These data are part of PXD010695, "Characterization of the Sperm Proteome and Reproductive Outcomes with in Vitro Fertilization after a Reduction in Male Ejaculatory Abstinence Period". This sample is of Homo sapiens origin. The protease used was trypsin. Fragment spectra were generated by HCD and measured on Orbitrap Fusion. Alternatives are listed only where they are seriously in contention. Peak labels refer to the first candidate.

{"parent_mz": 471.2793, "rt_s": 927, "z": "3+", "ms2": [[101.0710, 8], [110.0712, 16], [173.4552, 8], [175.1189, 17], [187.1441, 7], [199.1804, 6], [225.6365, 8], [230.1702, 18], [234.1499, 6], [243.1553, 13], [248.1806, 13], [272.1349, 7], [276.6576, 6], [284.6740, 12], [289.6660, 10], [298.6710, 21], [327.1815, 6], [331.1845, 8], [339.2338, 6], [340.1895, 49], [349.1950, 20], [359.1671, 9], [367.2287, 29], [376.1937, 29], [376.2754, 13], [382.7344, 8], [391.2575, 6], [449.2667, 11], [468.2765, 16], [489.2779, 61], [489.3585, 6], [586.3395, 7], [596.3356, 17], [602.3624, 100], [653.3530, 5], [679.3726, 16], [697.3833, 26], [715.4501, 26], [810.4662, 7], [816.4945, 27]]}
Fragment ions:
175.1189 y1 +R
376.1937 y3 +SN
489.2779 y4 +L
602.3624 y5 +L
715.4501 y6 +I
816.4945 y7 +T
367.2287 b1 +[TMT6plex]-H
468.2765 b2 +T
596.3356 b3 +Q
298.6710 b3²⁺
697.3833 b4 +T
349.1950 b4²⁺
810.4662 b5 +I
272.1349 y2-NH3
359.1671 y3-NH3
225.6365 b2-H2O²⁺
289.6660 b3-H2O²⁺
679.3726 b4-H2O
340.1895 b4-H2O²⁺
339.2338 a1
101.0710 Q immonium
110.0712 H immonium
230.1702 tag ion
Sequence: [TMT6plex]-HTQTILLSNR (confidence 99%)
Formula: C58[13C]4H107N18[15N]O18
Precursor mass error: +1.0 ppm
Bonds covered: 8 of 9
Protein match: Hydrocephalus-inducing protein homolog (HYDIN, Q4G0P3)
Protein positions: 4645-4654
Organism: Homo sapiens